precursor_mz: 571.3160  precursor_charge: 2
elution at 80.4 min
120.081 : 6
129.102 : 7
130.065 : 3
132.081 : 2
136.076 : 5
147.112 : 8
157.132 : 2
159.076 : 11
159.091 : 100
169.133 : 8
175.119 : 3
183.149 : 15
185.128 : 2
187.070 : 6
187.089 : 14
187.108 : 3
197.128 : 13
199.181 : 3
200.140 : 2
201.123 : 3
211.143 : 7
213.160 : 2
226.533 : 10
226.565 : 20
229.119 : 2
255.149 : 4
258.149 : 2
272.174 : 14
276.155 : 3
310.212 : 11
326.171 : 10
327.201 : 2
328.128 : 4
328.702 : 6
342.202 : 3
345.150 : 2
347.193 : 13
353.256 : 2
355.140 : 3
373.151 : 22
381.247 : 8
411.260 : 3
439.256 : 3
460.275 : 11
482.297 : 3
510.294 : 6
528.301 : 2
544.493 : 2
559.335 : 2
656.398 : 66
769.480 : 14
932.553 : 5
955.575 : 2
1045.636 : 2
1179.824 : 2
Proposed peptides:
* DAWIPVIAEK, probability 99%
Formula: C54H84N12O15; Monoisotopic mass: 1140.6179 Da; Precursor mass error: -0.4 ppm; Explained intensity: 72%; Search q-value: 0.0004; Organism: Fervidobacterium changbaicum; Measured neutral mass: 1140.617 Da; Residues the ladder does not order: D1-A2
Peak identities: y1-H2O at 129.10, y1 at 147.11, int IA-CO at 157.13, a2 at 159.08, imm. W at 159.09, int PV-CO at 169.13, int IP-CO at 183.15, int IA at 185.13, b2 at 187.07, int PV at 197.13, int IP at 211.14, int VI at 213.16, y2-H2O at 258.15, y2 at 276.16, int IPV at 310.21, y6++ at 328.70, a3 at 345.15, y3 at 347.19, b3-H2O at 355.14, b3 at 373.15, int PVIA at 381.25, y4 at 460.28, int PVIAE at 510.29, y5 at 559.34, y6 at 656.40, y7 at 769.48, y8 at 955.58

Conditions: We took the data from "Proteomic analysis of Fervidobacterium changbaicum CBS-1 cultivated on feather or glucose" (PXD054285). Derived from Fervidobacterium changbaicum. The sample: strain: CBS-1; genome: CP026721. Enzyme: trypsin. Instrument | Orbitrap Exploris 480.